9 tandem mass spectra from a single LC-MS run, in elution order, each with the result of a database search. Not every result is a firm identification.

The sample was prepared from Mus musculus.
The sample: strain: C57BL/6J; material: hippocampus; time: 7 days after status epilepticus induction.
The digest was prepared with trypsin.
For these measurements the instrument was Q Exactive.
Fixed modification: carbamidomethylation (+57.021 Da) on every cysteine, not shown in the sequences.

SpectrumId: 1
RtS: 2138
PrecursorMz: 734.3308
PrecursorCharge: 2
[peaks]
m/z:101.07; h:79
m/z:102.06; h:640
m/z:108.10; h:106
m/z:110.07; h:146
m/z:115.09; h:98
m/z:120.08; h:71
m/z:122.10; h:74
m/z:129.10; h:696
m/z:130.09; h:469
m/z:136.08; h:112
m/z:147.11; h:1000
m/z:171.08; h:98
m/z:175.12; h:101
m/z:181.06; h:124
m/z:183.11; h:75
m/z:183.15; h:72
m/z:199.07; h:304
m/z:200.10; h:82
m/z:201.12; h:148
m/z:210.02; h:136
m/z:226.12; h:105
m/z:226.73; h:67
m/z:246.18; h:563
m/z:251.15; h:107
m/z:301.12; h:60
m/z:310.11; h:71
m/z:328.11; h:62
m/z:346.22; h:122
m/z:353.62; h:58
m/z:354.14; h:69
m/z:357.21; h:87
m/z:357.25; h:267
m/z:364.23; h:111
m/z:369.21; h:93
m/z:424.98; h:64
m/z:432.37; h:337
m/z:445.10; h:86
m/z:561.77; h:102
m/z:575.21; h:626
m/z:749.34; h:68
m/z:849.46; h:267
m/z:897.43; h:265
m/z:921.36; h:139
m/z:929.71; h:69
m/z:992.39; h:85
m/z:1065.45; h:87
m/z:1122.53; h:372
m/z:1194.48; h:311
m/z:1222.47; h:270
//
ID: ESEPQAAADATEVK and a sodium ion in place of a proton (+21.982 Da), position not fixed by the fragments
Chance of being right: 0.40
Precursor neutral mass: 1466.647 Da
Ions assigned:
* 101.07 = immonium Q
* 102.06 = a1
* 129.10 = y1-H2O
* 130.09 = y1-NH3
* 147.11 = y1
* 199.07 = b2-H2O
* 200.10 = internal-QA
* 226.12 = internal-PQ
* 246.18 = y2
* 328.11 = b3-H2O
* 357.21 = y3-H2O
* 561.77 = y11²⁺
* 897.43 = y9
* 921.36 = b9
* 992.39 = b10
* 1122.53 = y11
* 1194.48 = a12
* 1222.47 = b12

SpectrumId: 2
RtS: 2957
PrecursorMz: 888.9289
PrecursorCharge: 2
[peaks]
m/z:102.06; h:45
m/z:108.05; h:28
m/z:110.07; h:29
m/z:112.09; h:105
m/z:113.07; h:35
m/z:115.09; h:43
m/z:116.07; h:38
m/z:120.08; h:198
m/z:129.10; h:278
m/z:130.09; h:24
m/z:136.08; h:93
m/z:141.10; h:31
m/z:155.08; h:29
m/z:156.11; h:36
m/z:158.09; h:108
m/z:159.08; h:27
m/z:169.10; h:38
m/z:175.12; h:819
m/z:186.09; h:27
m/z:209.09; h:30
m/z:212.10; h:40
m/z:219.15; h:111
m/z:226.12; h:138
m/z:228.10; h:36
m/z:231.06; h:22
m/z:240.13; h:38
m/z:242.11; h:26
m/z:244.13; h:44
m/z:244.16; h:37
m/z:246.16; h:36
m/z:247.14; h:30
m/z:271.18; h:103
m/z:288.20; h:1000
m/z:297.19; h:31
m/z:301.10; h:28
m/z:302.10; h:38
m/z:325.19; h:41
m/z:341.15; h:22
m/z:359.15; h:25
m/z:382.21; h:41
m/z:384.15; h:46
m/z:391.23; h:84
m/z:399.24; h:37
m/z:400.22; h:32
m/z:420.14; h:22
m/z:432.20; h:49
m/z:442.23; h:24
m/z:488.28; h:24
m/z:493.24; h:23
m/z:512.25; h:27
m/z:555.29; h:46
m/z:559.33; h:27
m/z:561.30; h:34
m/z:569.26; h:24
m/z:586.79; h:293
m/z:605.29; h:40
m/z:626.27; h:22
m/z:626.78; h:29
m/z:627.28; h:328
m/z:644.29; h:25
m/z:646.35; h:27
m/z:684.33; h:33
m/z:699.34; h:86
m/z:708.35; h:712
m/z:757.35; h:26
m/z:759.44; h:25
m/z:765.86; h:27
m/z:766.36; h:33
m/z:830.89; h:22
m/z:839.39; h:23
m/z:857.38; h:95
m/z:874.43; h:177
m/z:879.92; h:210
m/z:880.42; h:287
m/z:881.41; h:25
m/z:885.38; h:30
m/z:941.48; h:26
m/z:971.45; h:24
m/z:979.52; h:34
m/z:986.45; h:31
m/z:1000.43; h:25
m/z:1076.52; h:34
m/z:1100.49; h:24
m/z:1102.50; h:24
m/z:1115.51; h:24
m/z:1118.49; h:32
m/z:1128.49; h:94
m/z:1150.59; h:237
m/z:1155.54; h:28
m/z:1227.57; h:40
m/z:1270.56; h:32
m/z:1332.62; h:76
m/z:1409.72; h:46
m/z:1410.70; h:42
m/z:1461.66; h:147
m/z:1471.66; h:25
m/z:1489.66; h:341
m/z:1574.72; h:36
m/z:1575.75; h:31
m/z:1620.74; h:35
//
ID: VFDKDGNGYISAAELR, carrying a sodium ion in place of a proton (+21.982 Da) at an undetermined site
Chance of being right: 0.90
Precursor neutral mass: 1775.843 Da
Ions assigned:
* 102.06 = immonium E
* 112.09 = immonium R-NH3
* 120.08 = immonium F
* 136.08 = immonium Y
* 158.09 = y1-NH3
* 159.08 = internal-SA
* 175.12 = y1
* 219.15 = a2
* 244.13 = internal-KD
* 247.14 = b2
* 271.18 = y2-NH3
* 288.20 = y2
* 359.15 = internal-SAAE
* 384.15 = b3
* 399.24 = y3-H2O
* 400.22 = y3-NH3
* 488.28 = y4
* 512.25 = b4
* 559.33 = y5
* 627.28 = b5
* 646.35 = y6
* 757.35 = y14-NH3²⁺
* 759.44 = y7
* 765.86 = y14²⁺
* 766.36 = y14²⁺ iso1
* 839.39 = y15²⁺
* 879.92 = p-H2O²⁺
* 880.42 = p-NH3²⁺
* 979.52 = y9
* 1150.59 = y11
* 1461.66 = a14
* 1471.66 = b14-H2O
* 1489.66 = b14

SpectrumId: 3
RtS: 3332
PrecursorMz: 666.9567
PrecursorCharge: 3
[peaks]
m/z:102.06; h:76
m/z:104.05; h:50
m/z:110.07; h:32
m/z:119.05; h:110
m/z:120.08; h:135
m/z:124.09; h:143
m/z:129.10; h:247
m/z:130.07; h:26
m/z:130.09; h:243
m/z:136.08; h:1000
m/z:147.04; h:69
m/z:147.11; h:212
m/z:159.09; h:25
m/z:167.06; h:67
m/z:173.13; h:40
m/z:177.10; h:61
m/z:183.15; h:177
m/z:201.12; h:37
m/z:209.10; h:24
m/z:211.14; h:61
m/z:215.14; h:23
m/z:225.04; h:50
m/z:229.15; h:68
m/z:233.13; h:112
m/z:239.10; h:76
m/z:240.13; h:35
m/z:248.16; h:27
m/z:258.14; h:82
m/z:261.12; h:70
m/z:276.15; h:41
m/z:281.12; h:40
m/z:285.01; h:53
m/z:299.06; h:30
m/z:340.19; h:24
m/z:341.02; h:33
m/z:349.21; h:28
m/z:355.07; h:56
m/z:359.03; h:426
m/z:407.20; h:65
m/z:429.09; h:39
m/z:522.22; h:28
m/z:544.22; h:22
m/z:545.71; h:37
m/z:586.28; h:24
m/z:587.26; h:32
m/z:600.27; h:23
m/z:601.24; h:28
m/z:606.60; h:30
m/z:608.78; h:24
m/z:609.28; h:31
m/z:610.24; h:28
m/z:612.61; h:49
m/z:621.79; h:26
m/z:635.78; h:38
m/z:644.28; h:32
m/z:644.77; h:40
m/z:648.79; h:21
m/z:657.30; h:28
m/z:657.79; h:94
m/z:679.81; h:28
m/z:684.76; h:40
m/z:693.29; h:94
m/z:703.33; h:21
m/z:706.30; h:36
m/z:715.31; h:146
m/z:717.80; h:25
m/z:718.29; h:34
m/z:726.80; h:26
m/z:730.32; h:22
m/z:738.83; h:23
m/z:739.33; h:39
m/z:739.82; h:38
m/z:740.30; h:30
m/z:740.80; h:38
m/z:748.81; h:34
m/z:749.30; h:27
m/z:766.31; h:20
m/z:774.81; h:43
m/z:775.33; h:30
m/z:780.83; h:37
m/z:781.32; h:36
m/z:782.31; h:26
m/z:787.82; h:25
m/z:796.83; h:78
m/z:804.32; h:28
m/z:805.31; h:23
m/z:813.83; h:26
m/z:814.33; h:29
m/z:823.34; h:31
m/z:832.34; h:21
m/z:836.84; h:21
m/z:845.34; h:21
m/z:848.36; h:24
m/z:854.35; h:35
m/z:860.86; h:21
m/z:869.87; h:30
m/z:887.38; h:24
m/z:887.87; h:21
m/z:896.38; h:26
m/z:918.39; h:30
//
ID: YPIEHGIITNWDDMEK, carrying a calcium ion in place of two protons (+37.947 Da) at an undetermined site
Chance of being right: 0.90
Precursor neutral mass: 1997.848 Da
Ions assigned:
* 102.06 = immonium E
* 104.05 = immonium M
* 110.07 = immonium H
* 129.10 = y1-H2O
* 130.09 = y1-NH3
* 136.08 = immonium Y
* 147.11 = y1
* 159.09 = immonium W
* 233.13 = a2
* 258.14 = y2-H2O
* 261.12 = b2
* 276.15 = y2
* 407.20 = y3
* 522.22 = y4
* 612.61 = y15³⁺
* 730.32 = b12-H2O²⁺
* 739.33 = b12²⁺
* 796.83 = b13²⁺
* 804.32 = y13-H2O²⁺
* 805.31 = y6-H2O
* 823.34 = y6
* 848.36 = b7
* 860.86 = y14-H2O²⁺
* 869.87 = y14²⁺
* 918.39 = y15²⁺

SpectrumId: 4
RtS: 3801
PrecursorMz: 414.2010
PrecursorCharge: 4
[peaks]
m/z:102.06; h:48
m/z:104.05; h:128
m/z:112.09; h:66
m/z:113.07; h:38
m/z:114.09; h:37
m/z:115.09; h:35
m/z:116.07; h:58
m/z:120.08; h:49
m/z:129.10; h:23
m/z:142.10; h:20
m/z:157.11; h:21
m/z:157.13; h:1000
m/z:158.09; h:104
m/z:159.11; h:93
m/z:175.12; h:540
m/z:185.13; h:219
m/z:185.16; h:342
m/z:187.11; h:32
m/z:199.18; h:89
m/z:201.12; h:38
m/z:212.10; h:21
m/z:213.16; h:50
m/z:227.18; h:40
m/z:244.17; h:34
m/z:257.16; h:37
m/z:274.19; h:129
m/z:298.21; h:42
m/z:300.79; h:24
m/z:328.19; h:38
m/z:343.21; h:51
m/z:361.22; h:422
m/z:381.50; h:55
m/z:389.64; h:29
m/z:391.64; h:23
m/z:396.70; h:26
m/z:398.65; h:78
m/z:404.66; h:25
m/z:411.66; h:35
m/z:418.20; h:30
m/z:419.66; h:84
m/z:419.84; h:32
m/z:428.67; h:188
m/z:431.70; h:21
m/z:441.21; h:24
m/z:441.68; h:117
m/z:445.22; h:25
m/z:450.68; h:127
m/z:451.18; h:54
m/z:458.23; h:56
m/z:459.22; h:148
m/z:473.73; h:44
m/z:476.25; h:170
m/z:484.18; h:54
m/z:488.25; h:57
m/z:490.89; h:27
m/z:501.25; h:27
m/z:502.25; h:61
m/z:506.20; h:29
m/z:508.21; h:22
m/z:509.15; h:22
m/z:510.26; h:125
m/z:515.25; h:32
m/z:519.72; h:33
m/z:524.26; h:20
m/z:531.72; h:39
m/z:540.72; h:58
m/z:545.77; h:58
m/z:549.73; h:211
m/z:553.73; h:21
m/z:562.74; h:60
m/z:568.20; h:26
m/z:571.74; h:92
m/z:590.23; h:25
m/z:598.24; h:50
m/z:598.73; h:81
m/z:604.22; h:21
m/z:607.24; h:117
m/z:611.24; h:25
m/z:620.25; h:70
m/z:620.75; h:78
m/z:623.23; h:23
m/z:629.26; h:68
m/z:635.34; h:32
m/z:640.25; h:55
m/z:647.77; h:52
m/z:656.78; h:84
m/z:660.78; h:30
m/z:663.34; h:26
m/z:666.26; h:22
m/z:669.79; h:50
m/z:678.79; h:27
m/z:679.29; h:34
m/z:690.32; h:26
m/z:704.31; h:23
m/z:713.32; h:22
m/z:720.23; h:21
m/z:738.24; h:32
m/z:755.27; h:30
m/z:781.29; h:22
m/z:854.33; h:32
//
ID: AILVDLEPGTMDSVR with a calcium ion in place of two protons (+37.947 Da) (unlocalised)
Chance of being right: 0.90
Precursor neutral mass: 1652.775 Da
Ions assigned:
* 102.06 = immonium E
* 104.05 = immonium M
* 112.09 = immonium R-NH3
* 157.11 = y1-H2O
* 157.13 = a2
* 158.09 = y1-NH3
* 159.11 = internal-SV-CO
* 175.12 = y1
* 185.13 = b2
* 185.16 = internal-LV-CO
* 187.11 = internal-SV
* 199.18 = internal-IL-CO
* 213.16 = internal-LV
* 227.18 = internal-IL
* 257.16 = y2-NH3
* 274.19 = y2
* 298.21 = b3
* 343.21 = y3-H2O
* 361.22 = y3
* 431.70 = y8²⁺
* 458.23 = y4-H2O
* 459.22 = y4-NH3
* 476.25 = y4
* 620.25 = y11-H2O²⁺
* 620.75 = y11-H2O²⁺ iso1
* 629.26 = y11²⁺
* 635.34 = a6
* 663.34 = b6
* 669.79 = y12-H2O²⁺
* 678.79 = y12²⁺
* 679.29 = y12²⁺ iso1
* 690.32 = y6-H2O

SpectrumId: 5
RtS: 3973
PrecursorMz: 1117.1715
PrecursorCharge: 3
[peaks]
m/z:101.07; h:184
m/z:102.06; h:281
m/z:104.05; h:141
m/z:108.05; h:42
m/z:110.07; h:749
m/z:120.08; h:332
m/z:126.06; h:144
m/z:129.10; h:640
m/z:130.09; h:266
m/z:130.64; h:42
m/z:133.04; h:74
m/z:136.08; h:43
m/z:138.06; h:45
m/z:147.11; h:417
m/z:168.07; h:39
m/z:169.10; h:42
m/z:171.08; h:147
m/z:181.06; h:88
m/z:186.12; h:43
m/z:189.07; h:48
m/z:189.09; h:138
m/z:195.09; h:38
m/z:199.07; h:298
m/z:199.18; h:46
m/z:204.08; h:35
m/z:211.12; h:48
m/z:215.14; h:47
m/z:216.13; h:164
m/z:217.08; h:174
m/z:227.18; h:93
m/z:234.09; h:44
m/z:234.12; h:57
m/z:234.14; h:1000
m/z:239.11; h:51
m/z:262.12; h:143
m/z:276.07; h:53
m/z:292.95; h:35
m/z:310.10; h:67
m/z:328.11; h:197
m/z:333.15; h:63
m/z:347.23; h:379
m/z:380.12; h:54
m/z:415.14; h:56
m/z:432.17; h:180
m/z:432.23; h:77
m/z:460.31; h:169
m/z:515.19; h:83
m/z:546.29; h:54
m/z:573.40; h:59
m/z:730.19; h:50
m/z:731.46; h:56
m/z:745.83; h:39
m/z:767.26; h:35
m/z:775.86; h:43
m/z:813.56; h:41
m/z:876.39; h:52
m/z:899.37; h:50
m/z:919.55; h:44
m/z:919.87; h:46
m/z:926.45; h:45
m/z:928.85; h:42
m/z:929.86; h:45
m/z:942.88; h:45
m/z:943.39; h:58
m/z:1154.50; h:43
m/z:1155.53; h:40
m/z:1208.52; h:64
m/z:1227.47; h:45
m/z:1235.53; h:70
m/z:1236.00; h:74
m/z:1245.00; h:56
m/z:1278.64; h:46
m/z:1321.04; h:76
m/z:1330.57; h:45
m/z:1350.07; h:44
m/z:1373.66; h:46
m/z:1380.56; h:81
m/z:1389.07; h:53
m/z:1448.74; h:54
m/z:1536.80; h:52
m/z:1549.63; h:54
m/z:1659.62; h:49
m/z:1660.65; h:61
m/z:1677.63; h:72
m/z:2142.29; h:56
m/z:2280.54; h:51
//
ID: ESESCDCLQGFQLTHSLGGGTGSGMGTLLISK + a sodium ion in place of a proton (+21.982 Da) (site open)
Chance of being right: 0.40
Precursor neutral mass: 3348.493 Da
Ions assigned:
* 101.07 = immonium Q
* 102.06 = a1
* 104.05 = immonium M
* 110.07 = immonium H
* 120.08 = immonium F
* 129.10 = y1-H2O
* 130.09 = y1-NH3
* 133.04 = immonium C(cam)
* 147.11 = y1
* 189.07 = internal-GM
* 189.09 = a2
* 199.07 = b2-H2O
* 199.18 = internal-LL-CO
* 211.12 = internal-TH-CO
* 215.14 = internal-LT
* 216.13 = y2-H2O
* 217.08 = b2
* 227.18 = internal-LL
* 234.14 = y2
* 239.11 = internal-TH
* 328.11 = b3-H2O
* 333.15 = internal-QGF
* 347.23 = y3
* 415.14 = b4-H2O
* 460.31 = y4
* 573.40 = y5
* 730.19 = b6
* 731.46 = y7
* 1236.00 = b24-NH3²⁺
* 1380.56 = b27-NH3²⁺
* 1389.07 = b27²⁺

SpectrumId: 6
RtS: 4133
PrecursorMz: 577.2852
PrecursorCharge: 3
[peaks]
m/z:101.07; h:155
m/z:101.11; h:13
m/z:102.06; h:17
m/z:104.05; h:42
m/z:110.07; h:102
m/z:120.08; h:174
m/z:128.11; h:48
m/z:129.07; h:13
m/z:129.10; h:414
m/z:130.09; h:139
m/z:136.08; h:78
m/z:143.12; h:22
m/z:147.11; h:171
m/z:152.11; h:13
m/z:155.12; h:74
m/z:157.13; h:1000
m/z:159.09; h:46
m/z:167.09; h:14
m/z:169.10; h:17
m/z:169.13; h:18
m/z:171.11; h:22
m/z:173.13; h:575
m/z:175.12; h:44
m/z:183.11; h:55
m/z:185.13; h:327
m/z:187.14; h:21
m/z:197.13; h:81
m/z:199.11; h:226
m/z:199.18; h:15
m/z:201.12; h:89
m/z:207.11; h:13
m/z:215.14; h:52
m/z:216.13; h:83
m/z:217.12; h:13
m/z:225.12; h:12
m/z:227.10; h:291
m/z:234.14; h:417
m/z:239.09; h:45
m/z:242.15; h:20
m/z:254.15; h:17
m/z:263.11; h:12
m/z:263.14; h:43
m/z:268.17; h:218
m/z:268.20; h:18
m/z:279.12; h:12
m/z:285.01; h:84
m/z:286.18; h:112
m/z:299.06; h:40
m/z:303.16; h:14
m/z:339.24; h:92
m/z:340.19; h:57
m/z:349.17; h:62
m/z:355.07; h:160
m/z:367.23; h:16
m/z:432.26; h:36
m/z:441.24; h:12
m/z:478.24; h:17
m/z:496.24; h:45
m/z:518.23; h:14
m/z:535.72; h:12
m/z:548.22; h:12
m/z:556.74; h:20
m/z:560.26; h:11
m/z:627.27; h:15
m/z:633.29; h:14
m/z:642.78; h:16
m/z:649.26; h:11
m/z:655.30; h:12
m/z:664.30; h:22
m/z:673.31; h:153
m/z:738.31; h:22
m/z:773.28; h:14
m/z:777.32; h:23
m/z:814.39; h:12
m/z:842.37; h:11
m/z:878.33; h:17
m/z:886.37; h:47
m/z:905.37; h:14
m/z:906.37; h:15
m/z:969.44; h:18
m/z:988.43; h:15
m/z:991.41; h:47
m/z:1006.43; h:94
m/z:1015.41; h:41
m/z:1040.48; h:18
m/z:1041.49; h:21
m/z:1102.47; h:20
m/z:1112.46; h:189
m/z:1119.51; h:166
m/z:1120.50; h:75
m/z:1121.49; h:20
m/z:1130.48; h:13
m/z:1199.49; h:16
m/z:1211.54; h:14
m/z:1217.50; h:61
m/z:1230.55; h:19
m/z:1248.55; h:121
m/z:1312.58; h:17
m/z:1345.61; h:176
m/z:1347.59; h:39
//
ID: ALTVPELTQQMFDSK and a sodium ion in place of a proton (+21.982 Da), position not fixed by the fragments
Chance of being right: 0.90
Precursor neutral mass: 1728.834 Da
Ions assigned:
* 101.07 = immonium Q
* 101.11 = immonium K
* 102.06 = immonium E
* 104.05 = immonium M
* 120.08 = immonium F
* 129.10 = y1-H2O
* 130.09 = y1-NH3
* 147.11 = y1
* 157.13 = a2
* 169.13 = internal-VP-CO
* 173.13 = internal-TV-CO
* 183.11 = internal-TV-H2O
* 185.13 = b2
* 187.14 = internal-LT-CO
* 197.13 = internal-VP
* 199.11 = internal-PE-CO
* 201.12 = internal-TV
* 215.14 = internal-LT
* 216.13 = y2-H2O
* 217.12 = y2-NH3
* 227.10 = internal-PE
* 234.14 = y2
* 268.17 = b3-H2O
* 279.12 = internal-MF
* 286.18 = b3
* 340.19 = internal-PEL
* 367.23 = b4-H2O
* 441.24 = internal-PELT
* 518.23 = y4
* 560.26 = y9²⁺
* 649.26 = y5
* 664.30 = y11-H2O²⁺
* 673.31 = y11²⁺
* 777.32 = y6
* 905.37 = y7
* 906.37 = y7 iso1
* 1006.43 = y8
* 1119.51 = y9
* 1230.55 = y10-H2O
* 1248.55 = y10
* 1345.61 = y11

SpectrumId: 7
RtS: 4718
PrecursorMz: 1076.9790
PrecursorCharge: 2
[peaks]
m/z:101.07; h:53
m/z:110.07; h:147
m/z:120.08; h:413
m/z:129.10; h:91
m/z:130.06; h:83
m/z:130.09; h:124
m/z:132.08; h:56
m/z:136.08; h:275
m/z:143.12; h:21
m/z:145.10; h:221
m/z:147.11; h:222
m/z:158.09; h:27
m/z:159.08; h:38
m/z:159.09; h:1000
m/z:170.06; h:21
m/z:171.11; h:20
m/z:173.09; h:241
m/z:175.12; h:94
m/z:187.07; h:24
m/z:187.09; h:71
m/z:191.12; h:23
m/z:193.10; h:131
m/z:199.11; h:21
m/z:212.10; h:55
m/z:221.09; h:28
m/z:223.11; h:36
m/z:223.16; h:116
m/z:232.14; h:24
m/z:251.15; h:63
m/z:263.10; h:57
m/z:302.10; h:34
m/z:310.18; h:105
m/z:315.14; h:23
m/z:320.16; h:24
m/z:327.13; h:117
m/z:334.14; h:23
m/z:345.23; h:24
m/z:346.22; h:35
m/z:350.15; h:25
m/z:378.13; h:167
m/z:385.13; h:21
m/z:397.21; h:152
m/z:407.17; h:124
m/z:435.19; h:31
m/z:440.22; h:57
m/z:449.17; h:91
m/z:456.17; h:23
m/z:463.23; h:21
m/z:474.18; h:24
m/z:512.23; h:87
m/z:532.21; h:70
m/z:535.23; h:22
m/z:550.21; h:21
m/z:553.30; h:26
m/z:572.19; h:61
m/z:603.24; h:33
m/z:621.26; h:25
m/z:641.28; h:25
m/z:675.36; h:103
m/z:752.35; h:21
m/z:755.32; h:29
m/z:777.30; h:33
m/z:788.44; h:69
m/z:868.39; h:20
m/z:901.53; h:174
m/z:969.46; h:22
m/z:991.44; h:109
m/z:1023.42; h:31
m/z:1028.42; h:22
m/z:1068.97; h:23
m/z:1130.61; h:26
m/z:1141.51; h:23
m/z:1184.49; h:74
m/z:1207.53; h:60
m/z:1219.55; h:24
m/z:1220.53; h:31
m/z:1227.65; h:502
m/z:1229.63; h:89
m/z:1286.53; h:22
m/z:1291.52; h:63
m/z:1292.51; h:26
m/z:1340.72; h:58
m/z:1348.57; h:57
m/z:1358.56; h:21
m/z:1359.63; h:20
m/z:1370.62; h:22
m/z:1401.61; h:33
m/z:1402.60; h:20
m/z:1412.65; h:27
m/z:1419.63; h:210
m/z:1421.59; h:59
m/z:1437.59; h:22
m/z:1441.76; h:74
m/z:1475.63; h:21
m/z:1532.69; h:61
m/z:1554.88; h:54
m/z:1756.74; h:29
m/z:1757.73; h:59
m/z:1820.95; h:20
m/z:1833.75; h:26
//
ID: TAFDDAIAELDTLNEDSYK plus a sodium ion in place of a proton (+21.982 Da), site not determined
Chance of being right: 0.90
Precursor neutral mass: 2151.943 Da
Ions assigned:
* 120.08 = immonium F
* 129.10 = y1-H2O
* 130.09 = y1-NH3
* 136.08 = immonium Y
* 145.10 = a2
* 147.11 = y1
* 173.09 = b2
* 302.10 = internal-DDA
* 310.18 = y2
* 320.16 = b3
* 334.14 = internal-AFD
* 378.13 = internal-FDD
* 397.21 = y3
* 435.19 = b4
* 449.17 = internal-AFDD
* 512.23 = y4
* 532.21 = b5-H2O
* 550.21 = b5
* 603.24 = b6-H2O
* 621.26 = b6
* 641.28 = y5
* 755.32 = y6
* 868.39 = y7
* 969.46 = y8
* 1184.49 = b11
* 1219.55 = y10
* 1348.57 = y11
* 1401.61 = y12-H2O
* 1402.60 = y12-NH3
* 1419.63 = y12
* 1532.69 = y13
* 1756.74 = b16
* 1757.73 = b16 iso1

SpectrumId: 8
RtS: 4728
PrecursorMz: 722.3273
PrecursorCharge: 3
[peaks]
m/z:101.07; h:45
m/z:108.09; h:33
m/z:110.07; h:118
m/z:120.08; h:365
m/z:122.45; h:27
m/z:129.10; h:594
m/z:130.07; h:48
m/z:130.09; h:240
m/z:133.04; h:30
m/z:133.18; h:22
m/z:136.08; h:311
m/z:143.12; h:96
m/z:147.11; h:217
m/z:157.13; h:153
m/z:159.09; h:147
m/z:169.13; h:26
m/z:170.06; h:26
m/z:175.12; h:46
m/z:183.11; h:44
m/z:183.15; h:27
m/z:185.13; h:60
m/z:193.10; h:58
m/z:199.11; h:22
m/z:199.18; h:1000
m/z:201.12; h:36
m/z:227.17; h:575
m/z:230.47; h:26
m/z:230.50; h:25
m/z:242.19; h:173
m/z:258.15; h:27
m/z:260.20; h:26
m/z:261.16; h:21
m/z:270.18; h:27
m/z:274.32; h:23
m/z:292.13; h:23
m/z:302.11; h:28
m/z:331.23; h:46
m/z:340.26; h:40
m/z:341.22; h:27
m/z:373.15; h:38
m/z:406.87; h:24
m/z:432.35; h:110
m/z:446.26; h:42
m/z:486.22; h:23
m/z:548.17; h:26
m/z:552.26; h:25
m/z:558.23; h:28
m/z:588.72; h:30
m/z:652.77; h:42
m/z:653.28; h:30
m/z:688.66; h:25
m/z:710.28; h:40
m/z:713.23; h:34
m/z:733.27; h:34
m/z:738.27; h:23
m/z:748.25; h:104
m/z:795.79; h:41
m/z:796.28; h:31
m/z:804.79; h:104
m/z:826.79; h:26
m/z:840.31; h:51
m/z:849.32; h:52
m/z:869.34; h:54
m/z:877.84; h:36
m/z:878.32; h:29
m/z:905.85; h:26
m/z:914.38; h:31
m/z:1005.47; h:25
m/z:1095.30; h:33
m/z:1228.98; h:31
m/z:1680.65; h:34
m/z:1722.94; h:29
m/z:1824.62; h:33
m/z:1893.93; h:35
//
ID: LLLAGYDDFNCNVWDALK and a calcium ion in place of two protons (+37.947 Da), position not fixed by the fragments
Chance of being right: 0.90
Precursor neutral mass: 2163.960 Da
Ions assigned:
* 120.08 = immonium F
* 129.10 = y1-H2O
* 130.09 = y1-NH3
* 133.04 = immonium C(cam)
* 136.08 = immonium Y
* 147.11 = y1
* 157.13 = internal-LA-CO
* 159.09 = immonium W
* 185.13 = internal-LA
* 199.18 = a2
* 227.17 = b2
* 242.19 = y2-H2O
* 260.20 = y2
* 292.13 = internal-AGY
* 302.11 = internal-WD
* 331.23 = y3
* 340.26 = b3
* 373.15 = internal-WDA
* 446.26 = y4
* 710.28 = y11²⁺
* 849.32 = y13²⁺
* 869.34 = y14-NH3²⁺
* 877.84 = y14²⁺
* 1005.47 = y8
* 1680.65 = y13-NH3

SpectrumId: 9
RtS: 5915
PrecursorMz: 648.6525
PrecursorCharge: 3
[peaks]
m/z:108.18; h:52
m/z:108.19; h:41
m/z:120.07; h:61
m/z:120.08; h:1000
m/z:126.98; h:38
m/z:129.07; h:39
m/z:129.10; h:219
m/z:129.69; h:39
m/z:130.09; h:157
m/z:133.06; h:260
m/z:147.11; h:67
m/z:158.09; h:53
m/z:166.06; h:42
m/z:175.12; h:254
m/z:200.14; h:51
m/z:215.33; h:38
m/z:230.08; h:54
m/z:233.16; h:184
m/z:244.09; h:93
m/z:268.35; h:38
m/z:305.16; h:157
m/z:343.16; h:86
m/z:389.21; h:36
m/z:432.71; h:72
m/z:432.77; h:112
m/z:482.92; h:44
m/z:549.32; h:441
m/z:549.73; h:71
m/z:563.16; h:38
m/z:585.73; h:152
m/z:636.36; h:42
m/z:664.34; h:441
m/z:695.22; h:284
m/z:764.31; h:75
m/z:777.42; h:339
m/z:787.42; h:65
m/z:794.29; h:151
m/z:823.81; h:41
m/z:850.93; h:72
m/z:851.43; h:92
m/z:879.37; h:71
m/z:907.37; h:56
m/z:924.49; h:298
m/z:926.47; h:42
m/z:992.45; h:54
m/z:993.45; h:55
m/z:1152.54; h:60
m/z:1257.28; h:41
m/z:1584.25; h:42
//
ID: DQEGQDVLLFIDNIFR with a sodium ion in place of a proton (+21.982 Da) (unlocalised)
Chance of being right: 0.90
Precursor neutral mass: 1942.936 Da
Ions assigned:
* 120.08 = immonium F
* 158.09 = y1-NH3
* 175.12 = y1
* 230.08 = internal-DN
* 244.09 = b2
* 305.16 = y2-NH3
* 343.16 = internal-QDV
* 389.21 = y6²⁺
* 549.32 = y4
* 563.16 = b5-NH3
* 664.34 = y5
* 695.22 = b6
* 777.42 = y6
* 794.29 = b7
* 850.93 = y14²⁺
* 851.43 = y14²⁺ iso1
* 879.37 = a8
* 907.37 = b8
* 924.49 = y7